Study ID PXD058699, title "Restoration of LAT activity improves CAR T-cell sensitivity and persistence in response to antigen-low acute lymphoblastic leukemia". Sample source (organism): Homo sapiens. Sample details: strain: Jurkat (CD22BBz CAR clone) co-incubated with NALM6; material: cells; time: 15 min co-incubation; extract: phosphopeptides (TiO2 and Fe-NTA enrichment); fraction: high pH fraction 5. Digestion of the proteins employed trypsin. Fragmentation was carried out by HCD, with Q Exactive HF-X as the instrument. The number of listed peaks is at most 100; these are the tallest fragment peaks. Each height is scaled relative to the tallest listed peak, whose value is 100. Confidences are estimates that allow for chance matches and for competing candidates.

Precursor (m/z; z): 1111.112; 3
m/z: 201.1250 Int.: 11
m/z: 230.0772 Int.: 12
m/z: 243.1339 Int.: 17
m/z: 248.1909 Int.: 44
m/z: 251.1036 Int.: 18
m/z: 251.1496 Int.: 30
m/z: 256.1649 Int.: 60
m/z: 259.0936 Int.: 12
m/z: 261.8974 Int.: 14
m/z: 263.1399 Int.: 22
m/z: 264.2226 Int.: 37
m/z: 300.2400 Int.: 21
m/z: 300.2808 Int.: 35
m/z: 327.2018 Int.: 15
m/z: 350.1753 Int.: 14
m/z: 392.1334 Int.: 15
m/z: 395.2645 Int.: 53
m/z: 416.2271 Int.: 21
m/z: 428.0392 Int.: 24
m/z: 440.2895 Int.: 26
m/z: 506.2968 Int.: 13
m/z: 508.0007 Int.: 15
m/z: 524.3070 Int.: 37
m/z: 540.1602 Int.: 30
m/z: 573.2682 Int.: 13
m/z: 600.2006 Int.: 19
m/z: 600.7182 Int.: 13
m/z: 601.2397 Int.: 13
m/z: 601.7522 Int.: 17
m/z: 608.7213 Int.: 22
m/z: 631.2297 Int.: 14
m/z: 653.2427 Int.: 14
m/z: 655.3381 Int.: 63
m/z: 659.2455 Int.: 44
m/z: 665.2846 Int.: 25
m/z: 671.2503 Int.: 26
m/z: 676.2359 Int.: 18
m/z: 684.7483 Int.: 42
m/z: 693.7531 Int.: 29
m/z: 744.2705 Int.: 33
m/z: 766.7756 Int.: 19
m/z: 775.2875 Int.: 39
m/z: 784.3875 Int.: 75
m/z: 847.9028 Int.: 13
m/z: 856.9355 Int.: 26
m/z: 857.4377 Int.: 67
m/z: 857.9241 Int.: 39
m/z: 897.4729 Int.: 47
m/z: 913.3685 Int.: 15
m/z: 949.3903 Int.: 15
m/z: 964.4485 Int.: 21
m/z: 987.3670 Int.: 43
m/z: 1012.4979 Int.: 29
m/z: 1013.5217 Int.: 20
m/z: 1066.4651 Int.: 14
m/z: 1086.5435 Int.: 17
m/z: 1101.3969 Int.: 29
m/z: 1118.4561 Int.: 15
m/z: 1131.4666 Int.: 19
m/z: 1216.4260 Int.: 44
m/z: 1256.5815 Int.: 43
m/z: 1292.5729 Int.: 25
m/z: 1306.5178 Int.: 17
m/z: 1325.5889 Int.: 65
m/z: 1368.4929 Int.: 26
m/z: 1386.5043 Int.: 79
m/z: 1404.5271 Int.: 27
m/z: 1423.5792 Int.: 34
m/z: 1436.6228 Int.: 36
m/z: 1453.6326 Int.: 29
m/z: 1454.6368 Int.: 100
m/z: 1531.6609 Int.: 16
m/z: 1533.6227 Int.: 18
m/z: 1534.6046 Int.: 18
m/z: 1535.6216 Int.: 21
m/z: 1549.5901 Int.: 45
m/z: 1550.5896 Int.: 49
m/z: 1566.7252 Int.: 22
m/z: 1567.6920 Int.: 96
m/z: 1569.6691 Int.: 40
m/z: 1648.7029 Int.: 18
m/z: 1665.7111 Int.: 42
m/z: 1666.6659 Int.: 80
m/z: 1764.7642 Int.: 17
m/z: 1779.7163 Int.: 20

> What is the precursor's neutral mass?
3330.314 Da, obtained as 3 × (m/z − 1.00728).

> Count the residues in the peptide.
27 residues in total.

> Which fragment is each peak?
{"y2 +LK(+4.03)": 264.2226, "y3 +M": 395.2645, "y4 +E": 524.3070, "y5 +M": 655.3381, "y6 +E": 784.3875, "y7 +L": 897.4729, "y8 +D": 1012.4979, "y10 +DE": 1256.5815, "y11 +S(+79.97)": 1423.5792, "y13 +IE": 1665.7111, "y14 +V": 1764.7642, "b2 +HL": 251.1496, "b6": 744.2705, "b8 +NE": 987.3670, "b9 +N": 1101.3969, "b10 +D": 1216.4260, "b10^2+": 608.7213, "b11^2+ +T": 659.2455, "b12 +S": 1404.5271, "b14 +YV": 1666.6659, "b15 +I": 1779.7163, "y4-18": 506.2968, "y11-98": 1325.5889, "y12-98": 1454.6368, "y12-18": 1534.6046, "y13-98": 1567.6920, "b10-98": 1118.4561, "b10-17^2+": 600.2006, "b12-98": 1306.5178, "b12-18": 1386.5043, "b12-18^2+": 693.7531, "b13-18": 1549.5901, "b13-18^2+": 775.2875, "int ND": 230.0772, "int IE": 243.1339, "int SY": 251.1036, "int YV": 263.1399, "int MEM": 392.1334, "b13-18 isotope": 1550.5896}

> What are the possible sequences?
HLS(+79.97)PNDNENDTSYVIES(+79.97)DEDLEMEMLK(+4.03)
Estimated confidence: 0.98

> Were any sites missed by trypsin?
No, none.